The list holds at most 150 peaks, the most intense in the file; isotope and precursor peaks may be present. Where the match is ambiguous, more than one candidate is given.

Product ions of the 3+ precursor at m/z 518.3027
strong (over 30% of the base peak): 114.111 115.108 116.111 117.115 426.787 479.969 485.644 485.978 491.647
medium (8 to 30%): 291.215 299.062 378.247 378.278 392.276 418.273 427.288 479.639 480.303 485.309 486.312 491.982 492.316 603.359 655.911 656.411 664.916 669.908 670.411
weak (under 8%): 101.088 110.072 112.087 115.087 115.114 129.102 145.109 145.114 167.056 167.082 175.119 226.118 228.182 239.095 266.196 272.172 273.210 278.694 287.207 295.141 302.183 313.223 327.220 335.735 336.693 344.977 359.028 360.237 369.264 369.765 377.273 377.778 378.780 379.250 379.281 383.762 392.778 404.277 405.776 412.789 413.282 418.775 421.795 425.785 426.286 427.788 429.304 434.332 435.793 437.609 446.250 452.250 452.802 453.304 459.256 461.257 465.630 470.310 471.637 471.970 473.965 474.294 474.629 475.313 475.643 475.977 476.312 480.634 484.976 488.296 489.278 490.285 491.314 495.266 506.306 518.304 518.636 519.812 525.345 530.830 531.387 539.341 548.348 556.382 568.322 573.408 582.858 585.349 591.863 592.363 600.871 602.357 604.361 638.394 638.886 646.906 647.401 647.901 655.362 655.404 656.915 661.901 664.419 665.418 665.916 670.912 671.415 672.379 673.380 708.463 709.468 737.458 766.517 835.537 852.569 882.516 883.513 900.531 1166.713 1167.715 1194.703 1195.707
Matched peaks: [(291.215, "y1"), (378.247, "y2"), (506.306, "y3"), (603.359, "y4"), (302.183, "y4^2"), (573.408, "b2"), (287.207, "b2^2"), (335.735, "b3^2"), (392.276, "b4^2"), (360.237, "y2-18"), (488.296, "y3-18"), (489.278, "y3-17"), (585.349, "y4-18"), (672.379, "y5-98"), (336.693, "y5-98^2"), (882.516, "y7-98"), (556.382, "b2-17"), (278.694, "b2-17^2"), (327.220, "b3-17^2"), (766.517, "b4-17"), (383.762, "b4-17^2"), (852.569, "b5-98"), (426.787, "b5-98^2"), (475.313, "b6-98^2"), (539.341, "b7-98^2"), (582.858, "b8-98^2"), (485.644, "precursor-98^3"), (518.304, "precursor^3"), (226.118, "int PQ"), (112.087, "immonium R-17"), (145.109, "cleaved tag"), (114.111, "reporter"), (115.108, "reporter"), (115.114, "reporter"), (116.111, "reporter"), (117.115, "reporter"), (379.250, "y2 isotope"), (392.778, "b4^2 isotope"), (427.288, "b5-98^2 isotope"), (427.788, "b5-98^2 2nd isotope"), (485.978, "precursor-98^3 isotope"), (486.312, "precursor-98^3 2nd isotope"), (490.285, "y3-17 isotope"), (518.636, "precursor^3 isotope"), (604.361, "y4 isotope"), (673.380, "y5-98 isotope"), (883.513, "y7-98 isotope")]
Hits:
  (itraq4)-K(itraq4)RPLS(ph)PQSK(itraq4) | 0.99
Monoisotopic mass: 1551.8863 Da; Matched intensity: 55%; Backbone bonds with an ion: 7 of 8; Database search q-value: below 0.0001; Species: Mus musculus; Neutral mass: 1551.886 Da; Residues the ladder does not order: K1-R2

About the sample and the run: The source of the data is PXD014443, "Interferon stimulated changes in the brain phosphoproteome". The biological source of the sample is Mus musculus. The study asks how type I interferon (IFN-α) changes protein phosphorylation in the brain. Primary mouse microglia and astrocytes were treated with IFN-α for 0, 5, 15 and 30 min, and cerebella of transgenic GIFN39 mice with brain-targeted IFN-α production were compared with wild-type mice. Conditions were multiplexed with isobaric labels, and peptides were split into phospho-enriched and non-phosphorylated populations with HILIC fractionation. Recorded for this sample: material: primary astrocytes; extract: singly phosphorylated peptides; fraction: 2. Proteins were proteolysed with trypsin. Mass spectrometer used: Q Exactive.